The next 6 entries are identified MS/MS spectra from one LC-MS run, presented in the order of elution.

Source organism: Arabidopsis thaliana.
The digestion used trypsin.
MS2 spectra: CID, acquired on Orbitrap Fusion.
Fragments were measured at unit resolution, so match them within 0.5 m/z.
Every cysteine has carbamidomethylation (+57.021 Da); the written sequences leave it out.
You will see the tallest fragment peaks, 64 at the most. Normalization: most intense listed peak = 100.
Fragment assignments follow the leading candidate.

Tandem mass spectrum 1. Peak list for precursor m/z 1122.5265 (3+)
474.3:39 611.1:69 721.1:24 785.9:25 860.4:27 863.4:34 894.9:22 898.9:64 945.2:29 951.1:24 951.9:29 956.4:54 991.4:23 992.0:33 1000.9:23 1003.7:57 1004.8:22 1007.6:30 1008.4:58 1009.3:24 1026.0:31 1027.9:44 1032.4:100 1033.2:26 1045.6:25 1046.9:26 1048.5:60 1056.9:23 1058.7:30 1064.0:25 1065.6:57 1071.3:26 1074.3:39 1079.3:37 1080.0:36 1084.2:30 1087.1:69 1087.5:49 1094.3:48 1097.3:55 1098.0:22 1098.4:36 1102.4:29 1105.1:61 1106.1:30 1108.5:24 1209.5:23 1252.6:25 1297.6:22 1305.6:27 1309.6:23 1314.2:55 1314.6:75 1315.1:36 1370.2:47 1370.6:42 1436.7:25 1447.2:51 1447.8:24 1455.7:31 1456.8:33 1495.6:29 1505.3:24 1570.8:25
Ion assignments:
  474.3 y4
  863.4 y8
  1097.3 y10
  1297.6 y12
  1455.7 y14
  1570.8 y15
  785.9 y15^2+
  1000.9 y18^2+
  1079.3 y20^2+
  1314.2 y24^2+
  1032.4 y28^3+
  611.1 b6
  1048.5 b10
  898.9 b16^2+
  956.4 b17^2+
  1252.6 b23^2+
  1309.6 b25^2+
  1007.6 b28^3+
  991.4 y18-H2O^2+
  721.1 b7-H2O
  1456.8 y14 isotope
Call: ASISHDQPVLCSAWKDDGTTVFSGGCDKQAK
Probability correct: 90%

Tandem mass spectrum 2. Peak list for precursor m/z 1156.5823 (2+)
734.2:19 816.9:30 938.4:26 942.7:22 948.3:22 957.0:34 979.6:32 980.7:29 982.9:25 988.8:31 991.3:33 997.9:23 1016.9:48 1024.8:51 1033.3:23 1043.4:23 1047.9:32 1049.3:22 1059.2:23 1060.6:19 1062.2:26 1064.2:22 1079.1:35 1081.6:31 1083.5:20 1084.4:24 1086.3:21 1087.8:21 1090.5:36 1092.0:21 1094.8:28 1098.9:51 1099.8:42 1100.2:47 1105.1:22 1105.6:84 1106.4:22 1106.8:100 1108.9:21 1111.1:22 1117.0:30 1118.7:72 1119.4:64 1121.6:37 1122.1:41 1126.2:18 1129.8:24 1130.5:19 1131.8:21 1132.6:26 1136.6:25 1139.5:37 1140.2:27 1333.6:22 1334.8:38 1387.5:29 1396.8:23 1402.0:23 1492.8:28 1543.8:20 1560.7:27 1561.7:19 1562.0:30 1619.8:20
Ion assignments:
  734.2 y7
  1105.6 y10
  1333.6 y12
  1560.7 y14
  979.6 b9
  1543.8 y14-NH3
  1106.4 y10 isotope
  1561.7 y14 isotope
Call: SVHESVLNIEVFHSNSSDLAK
Probability correct: 90%

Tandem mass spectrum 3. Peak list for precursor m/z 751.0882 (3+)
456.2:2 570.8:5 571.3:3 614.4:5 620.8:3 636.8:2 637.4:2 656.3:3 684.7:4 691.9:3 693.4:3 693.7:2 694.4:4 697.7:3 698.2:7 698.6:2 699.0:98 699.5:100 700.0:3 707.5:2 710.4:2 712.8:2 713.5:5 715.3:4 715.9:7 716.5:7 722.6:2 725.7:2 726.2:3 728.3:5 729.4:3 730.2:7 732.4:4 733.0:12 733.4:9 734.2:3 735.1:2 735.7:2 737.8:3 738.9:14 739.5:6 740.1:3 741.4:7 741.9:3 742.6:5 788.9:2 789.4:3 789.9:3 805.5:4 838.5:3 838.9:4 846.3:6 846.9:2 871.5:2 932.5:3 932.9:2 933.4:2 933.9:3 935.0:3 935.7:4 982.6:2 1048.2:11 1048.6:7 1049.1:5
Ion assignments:
  713.5 y7
  1048.2 y19^2+
  699.5 y19^3+
Call: GVPEQMEIKVPSDKVGVIIGR
Probability correct: 90%

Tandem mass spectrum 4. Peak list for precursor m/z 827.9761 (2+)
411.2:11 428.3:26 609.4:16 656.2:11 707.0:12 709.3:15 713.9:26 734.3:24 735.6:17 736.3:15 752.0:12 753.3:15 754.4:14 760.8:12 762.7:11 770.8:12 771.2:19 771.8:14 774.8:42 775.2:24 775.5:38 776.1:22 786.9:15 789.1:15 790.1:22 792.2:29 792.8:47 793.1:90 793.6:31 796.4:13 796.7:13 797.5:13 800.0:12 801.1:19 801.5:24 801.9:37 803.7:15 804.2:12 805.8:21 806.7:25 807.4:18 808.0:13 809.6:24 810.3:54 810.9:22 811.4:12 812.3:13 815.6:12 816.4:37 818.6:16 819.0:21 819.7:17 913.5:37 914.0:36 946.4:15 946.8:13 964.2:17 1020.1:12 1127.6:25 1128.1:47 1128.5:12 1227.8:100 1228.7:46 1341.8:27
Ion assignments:
  734.3 y7
  946.4 y9
  1227.8 y12
  1341.8 y13
  771.2 y15^2+
  428.3 b4
  709.3 b7
  411.2 b4-NH3
  819.0 precursor-H2O^2+
  1228.7 y12 isotope
Call: NAKNPAIIVGAGLFNR
Probability correct: 90%

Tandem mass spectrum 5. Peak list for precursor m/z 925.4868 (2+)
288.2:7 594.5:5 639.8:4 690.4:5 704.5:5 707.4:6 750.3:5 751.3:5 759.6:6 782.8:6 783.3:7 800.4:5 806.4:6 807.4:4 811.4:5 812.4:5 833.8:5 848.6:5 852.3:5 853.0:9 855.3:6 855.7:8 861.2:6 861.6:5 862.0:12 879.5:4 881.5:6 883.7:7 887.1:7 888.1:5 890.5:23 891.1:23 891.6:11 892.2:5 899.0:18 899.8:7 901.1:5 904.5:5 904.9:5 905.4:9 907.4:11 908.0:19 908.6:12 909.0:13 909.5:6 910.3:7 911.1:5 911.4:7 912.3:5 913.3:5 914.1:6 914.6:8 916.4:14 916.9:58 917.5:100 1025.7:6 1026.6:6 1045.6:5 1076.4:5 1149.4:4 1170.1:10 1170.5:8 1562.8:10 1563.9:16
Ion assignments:
  594.5 y5
  707.4 y6
  806.4 y7
  861.6 y15^2+
  690.4 y6-NH3
  904.5 y8-NH3
  1026.6 b9-H2O
  916.9 precursor-H2O^2+
Call: QLSDELRSDVIFNVSK
Probability correct: 90%

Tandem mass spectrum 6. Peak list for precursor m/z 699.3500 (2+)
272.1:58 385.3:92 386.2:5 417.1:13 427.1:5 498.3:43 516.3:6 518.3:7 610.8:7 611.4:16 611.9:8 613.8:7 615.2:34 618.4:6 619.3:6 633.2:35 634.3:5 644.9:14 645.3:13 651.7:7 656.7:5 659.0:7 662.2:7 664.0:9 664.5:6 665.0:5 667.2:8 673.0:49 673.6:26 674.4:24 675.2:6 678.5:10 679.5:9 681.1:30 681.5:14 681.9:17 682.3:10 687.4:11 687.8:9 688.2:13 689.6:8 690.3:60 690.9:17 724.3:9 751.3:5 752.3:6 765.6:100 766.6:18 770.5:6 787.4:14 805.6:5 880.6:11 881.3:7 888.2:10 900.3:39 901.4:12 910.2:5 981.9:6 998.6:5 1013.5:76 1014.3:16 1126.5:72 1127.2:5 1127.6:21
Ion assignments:
  417.1 y3
  518.3 y4
  765.6 y6
  633.2 b5
  615.2 b5-H2O
  690.3 precursor-H2O^2+
  634.3 b5 isotope
  766.6 y6 isotope
Call: FFPQISCTIER
Probability correct: 90%